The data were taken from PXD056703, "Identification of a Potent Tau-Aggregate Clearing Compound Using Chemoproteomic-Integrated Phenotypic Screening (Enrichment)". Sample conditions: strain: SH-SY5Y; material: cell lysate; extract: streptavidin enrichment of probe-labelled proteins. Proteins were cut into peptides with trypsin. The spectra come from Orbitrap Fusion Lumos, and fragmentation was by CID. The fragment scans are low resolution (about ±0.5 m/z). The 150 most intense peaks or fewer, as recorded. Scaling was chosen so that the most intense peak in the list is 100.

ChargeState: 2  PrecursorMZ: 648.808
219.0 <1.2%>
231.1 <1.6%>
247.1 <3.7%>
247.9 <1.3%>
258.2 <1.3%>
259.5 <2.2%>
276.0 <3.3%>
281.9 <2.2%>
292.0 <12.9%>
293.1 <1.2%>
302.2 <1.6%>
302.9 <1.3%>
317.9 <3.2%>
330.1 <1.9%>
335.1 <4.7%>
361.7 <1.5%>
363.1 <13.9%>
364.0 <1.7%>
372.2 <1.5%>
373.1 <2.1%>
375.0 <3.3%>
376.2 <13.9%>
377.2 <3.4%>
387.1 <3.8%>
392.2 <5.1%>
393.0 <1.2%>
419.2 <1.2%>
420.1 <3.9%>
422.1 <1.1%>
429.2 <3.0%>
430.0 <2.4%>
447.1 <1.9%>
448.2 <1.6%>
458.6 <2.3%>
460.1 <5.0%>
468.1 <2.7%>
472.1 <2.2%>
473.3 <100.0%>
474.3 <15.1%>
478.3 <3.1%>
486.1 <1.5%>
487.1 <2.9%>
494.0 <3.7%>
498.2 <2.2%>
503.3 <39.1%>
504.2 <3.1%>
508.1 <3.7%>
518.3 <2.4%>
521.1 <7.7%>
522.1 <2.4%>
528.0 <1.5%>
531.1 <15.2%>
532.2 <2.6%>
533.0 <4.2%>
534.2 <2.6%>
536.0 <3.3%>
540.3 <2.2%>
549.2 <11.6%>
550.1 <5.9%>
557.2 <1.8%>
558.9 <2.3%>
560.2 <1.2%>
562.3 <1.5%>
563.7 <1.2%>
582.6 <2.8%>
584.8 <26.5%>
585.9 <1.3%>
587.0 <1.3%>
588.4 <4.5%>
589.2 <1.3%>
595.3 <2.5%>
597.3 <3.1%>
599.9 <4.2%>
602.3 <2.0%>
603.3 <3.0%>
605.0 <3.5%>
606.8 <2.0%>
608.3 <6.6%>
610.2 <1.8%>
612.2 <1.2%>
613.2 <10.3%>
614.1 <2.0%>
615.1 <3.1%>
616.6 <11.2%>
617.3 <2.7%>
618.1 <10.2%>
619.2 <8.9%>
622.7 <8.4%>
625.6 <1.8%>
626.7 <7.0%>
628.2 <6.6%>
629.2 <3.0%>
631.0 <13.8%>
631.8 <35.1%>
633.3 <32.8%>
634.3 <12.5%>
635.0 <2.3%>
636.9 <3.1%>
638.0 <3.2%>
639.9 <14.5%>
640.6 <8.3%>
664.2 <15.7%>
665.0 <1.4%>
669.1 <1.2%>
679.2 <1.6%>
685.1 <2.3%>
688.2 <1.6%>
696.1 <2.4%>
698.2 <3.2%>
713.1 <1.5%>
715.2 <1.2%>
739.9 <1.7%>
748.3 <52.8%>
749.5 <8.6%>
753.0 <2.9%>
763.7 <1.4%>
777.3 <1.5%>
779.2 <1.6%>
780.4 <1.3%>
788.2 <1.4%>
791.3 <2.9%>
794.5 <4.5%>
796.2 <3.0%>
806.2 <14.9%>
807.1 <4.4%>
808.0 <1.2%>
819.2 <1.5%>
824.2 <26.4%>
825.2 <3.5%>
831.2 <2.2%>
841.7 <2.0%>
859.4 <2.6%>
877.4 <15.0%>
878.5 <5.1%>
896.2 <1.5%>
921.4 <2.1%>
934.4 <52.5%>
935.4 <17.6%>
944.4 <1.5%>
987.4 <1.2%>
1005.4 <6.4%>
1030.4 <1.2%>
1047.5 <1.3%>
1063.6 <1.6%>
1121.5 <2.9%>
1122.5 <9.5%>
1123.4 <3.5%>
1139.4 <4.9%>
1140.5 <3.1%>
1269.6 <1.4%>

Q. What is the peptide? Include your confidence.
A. AGYAGEDC[Carbamidomethyl]PK[TMT6plex] (99%)

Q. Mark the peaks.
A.
y1	376.2
y2	473.3
y3	633.3
y4	748.3
y5	877.4
y6	934.4
y7	1005.4
y7++	503.3
y8++	584.8
y9++	613.2
b3	292.0
b4	363.1
b5	420.1
b6	549.2
b7	664.2
b8	824.2
b9	921.4
y5-H2O	859.4
b6-H2O	531.1
b8-H2O	806.2
a4	335.1
a5	392.2
a6	521.1
parent-H2O++	639.9
b4 iso1	364.0
y1 iso1	377.2
y2 iso1	474.3
b6-H2O iso1	532.2
y3 iso1	634.3
b7 iso1	665.0
y4 iso1	749.5
b8-H2O iso1	807.1
b8 iso1	825.2
y5 iso1	878.5
y6 iso1	935.4

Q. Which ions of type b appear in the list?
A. b3, b4, b5, b6, b7, b8 and b9.

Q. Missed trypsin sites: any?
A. No missed sites.